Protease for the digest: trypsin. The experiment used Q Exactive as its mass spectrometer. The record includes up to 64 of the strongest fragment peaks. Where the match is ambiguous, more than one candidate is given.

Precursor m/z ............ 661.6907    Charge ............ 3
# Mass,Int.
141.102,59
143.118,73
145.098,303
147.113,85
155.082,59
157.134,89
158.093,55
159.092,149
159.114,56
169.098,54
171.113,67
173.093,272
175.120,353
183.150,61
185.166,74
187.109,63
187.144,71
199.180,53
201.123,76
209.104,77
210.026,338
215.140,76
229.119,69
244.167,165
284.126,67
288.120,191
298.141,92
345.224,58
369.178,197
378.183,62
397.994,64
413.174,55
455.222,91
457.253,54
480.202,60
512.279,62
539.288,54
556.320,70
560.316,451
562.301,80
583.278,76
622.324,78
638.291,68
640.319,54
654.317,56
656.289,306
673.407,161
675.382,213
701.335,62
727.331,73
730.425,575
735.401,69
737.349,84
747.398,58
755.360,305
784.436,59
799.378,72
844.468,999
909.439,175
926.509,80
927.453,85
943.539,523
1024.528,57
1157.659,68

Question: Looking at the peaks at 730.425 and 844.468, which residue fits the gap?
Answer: The gap equals 114.043 and corresponds to asparagine (N), which has a residue mass of 114.043.

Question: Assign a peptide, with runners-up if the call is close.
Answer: TADPAEAVATLVNGLSQGIR - 0.99

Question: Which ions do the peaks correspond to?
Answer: internal-PA-CO at 141.102, internal-AV-CO at 143.118, a2+ at 145.098, b2-H2O+ at 155.082, y1-NH3+ at 158.093, internal-PA at 169.098, internal-AV at 171.113, b2+ at 173.093, y1+ at 175.120, internal-TL-CO at 187.144, internal-LS at 201.123, internal-TL at 215.140, internal-ADP at 284.126, b3+ at 288.120, internal-PAE at 298.141, y3+ at 345.224, internal-PAEA at 369.178, internal-PAEAVA at 539.288, y5+ at 560.316, b7+ at 656.289, y6+ at 673.407, y7+ at 730.425, b8-H2O+ at 737.349, b8+ at 755.360, y8+ at 844.468, b10-H2O+ at 909.439, y9-NH3+ at 926.509, b10+ at 927.453, y9+ at 943.539, y11+ at 1157.659

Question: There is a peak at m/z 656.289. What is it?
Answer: The peak at m/z 656.289 is the ion b7+, which here means the first 7 residues (TADPAEA), charge 1+.